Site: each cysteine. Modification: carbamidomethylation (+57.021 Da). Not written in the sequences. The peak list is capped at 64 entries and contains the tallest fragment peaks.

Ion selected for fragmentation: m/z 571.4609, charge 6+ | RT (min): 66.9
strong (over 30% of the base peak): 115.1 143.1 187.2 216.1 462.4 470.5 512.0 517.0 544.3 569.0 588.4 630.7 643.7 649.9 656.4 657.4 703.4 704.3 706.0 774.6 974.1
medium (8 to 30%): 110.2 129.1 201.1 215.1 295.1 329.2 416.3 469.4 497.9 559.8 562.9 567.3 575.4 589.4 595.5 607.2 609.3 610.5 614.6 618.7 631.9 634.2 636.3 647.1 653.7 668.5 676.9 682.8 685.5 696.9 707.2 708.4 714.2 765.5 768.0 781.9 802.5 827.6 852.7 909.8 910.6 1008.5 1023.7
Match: unassigned

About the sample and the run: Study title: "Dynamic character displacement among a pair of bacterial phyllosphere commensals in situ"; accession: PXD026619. The study's record names Rhizobium sp. Leaf68 and Sphingomonas sp. Leaf257. Cleaved with trypsin. Instrument and fragmentation method: Orbitrap Fusion, HCD. Fragment masses are of low resolution, good to about 0.5 m/z.